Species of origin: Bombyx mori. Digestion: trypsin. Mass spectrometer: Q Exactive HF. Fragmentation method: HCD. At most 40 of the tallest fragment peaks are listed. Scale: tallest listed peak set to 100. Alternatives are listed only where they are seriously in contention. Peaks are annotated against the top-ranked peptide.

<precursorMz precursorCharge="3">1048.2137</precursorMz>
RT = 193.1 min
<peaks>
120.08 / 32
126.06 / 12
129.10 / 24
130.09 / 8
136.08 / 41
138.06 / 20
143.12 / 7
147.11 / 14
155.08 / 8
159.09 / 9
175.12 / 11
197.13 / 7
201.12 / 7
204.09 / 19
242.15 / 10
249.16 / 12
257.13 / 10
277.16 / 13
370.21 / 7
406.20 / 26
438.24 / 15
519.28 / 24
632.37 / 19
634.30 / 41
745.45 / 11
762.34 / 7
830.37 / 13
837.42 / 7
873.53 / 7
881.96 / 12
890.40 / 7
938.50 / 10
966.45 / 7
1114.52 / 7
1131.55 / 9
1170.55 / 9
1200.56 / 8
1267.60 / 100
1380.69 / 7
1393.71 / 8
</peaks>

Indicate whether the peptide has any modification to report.
Nope.

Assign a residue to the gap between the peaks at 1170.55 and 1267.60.
Gap of 97.05 observed, consistent with residue mass 97.05 for proline (P).

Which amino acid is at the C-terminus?
The residue is lysine (K).

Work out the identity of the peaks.
ion	m/z
imm. F	120.08
y1-H2O	129.10
y1-NH3	130.09
imm. Y	136.08
y1	147.11
PG internal	155.08
LQ internal	242.15
a2	249.16
QQ internal	257.13
b2	277.16
LQQ internal	370.21
b3	406.20
y3	438.24
b4	519.28
b5	632.37
y11(2+)	634.30
b6	745.45
y7	837.42
y8	966.45
y10	1170.55
y11	1267.60
y12	1380.69
b11	1393.71

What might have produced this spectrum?
LYEIILQNYNELQQLPGFENDAVYQK, 99%

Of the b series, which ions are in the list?
b2, b3, b4, b5, b6 and b11.

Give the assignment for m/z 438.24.
m/z: 438.24 | Ion: y3 | Description: the last 3 residues (YQK), charge 1+

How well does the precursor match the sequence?
Computed m/z 1048.1959, giving +17.0 ppm error.

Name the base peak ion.
Assignment for m/z 1267.60: y11, i.e. the last 11 residues (PGFENDAVYQK), charge 1+.